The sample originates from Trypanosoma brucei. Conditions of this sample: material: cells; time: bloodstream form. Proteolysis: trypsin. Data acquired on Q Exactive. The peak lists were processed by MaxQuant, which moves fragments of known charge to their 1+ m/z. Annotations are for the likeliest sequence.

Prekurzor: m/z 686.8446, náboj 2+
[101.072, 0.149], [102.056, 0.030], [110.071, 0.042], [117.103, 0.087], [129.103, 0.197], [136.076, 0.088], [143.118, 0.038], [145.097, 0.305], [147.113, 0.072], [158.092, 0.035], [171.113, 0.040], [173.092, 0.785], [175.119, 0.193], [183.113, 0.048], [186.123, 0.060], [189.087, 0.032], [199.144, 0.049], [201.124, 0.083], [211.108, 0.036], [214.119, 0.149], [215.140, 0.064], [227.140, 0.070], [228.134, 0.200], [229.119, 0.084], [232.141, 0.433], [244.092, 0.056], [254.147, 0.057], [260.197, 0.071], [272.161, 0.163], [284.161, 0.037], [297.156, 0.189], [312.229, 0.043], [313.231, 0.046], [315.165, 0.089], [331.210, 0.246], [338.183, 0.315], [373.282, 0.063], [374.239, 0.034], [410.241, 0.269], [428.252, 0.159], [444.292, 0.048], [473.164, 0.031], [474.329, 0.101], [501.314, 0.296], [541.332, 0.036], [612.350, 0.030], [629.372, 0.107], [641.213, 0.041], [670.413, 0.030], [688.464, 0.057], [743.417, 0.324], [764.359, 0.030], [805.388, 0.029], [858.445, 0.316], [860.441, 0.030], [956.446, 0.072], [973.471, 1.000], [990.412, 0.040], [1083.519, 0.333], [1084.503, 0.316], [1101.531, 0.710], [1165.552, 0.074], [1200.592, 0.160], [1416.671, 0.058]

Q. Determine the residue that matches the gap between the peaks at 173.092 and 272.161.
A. The residue matching the gap of 99.069 is valine (V), residue mass 99.068.

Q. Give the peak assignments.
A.
m/z 101.072: Q immonium
m/z 143.118: internal-AV-CO
m/z 145.097: a2
m/z 158.092: y1-NH3
m/z 171.113: internal-AV
m/z 173.092: b2
m/z 175.119: y1
m/z 228.134: internal-VQ
m/z 232.141: y2
m/z 244.092: internal-QD
m/z 254.147: b3-H2O
m/z 272.161: b3
m/z 331.210: y3
m/z 444.292: y4
m/z 473.164: internal-QDDN
m/z 501.314: y5
m/z 612.350: y6-NH3
m/z 629.372: y6
m/z 743.417: y7
m/z 858.445: y8
m/z 956.446: y9-NH3
m/z 973.471: y9
m/z 1083.519: y10-H2O
m/z 1084.503: y10-NH3
m/z 1101.531: y10
m/z 1200.592: y11

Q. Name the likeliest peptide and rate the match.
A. TAVQDDNQGLVGR
Probability: 99%

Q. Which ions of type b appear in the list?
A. b2 and b3.

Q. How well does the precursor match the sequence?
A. Using the theoretical m/z of 686.8444, one obtains an error of +0.3 ppm.

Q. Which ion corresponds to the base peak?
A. Assignment for m/z 973.471: y9, i.e. the last 9 residues (DDNQGLVGR), charge 1+.

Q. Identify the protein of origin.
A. ADP-ribosylation factor GTPase activating protein 1, putative (Tb11.01.6060, Q381Z1), residues 265 to 277.